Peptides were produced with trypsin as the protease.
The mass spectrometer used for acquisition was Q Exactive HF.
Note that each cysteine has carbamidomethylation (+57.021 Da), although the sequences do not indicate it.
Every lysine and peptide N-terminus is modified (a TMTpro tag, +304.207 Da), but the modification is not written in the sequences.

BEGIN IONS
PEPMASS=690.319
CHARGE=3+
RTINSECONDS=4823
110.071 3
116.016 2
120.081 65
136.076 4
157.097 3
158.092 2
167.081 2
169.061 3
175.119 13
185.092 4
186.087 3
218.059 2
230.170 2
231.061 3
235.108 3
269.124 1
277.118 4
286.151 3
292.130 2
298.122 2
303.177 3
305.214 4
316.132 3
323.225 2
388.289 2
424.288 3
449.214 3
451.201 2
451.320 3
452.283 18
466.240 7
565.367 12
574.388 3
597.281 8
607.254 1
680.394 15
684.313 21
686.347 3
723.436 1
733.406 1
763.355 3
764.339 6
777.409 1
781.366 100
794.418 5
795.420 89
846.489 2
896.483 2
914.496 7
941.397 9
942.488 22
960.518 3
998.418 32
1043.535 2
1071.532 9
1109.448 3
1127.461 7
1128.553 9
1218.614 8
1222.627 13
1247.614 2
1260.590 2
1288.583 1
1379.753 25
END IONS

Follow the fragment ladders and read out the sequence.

From precursor m/z 690.319 and charge 3+, the neutral mass comes to 2067.935 Da.

y ions in order from the C-terminus, measured from water plus a proton (19.018):
y1 175.119: +156.101 = R
y2 303.177: +128.058 = Q
y3 466.240: +163.063 = Y
y4 597.281: +131.041 = M
y5 684.313: +87.032 = S
y6 781.366: +97.053 = P
y7 941.397: +160.031 = C(+57.02)
y8 998.418: +57.021 = G
y9 1127.461: +129.043 = E
The gap from the last y ion to the whole peptide (MH+) is 941.48, which corresponds to an open gap

b series from the N-terminal end, starting value H+ (1.007):
b1 452.283: +451.276 = F with the terminal +304.21
b2 565.367: +113.084 = L/I
b3 680.394: +115.027 = D
b4 795.420: +115.026 = D
b5 942.488: +147.068 = F
b6 1071.532: +129.044 = E
b7 1128.553: +57.021 = G
b8 1288.583: +160.030 = C(+57.02)

The peptide that matches is FLDDFEGCPSMYQR, with a calculated mass of 2067.935 Da. The mass differences alone cannot distinguish L from I.

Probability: 0.99
What each peak is:
120.081  immonium F
136.076  immonium Y
157.097  int PS-CO
158.092  y1-NH3
167.081  int PS-H2O
175.119  y1
185.092  int PS
218.059  int GC
231.061  int DD
277.118  int FE
286.151  y2-NH3
292.130  int YQ
298.122  int PSM-H2O
303.177  y2
305.214  tag ion
316.132  int PSM
424.288  a1
449.214  y3-NH3
452.283  b1
466.240  y3
565.367  b2
597.281  y4
607.254  int PSMYQ
680.394  b3
684.313  y5
763.355  y6-H2O
764.339  y6-NH3
777.409  b4-H2O
781.366  y6
795.420  b4
914.496  a5
941.397  y7
942.488  b5
998.418  y8
1043.535  a6
1071.532  b6
1109.448  y9-H2O
1127.461  y9
1128.553  b7
1260.590  a8
1288.583  b8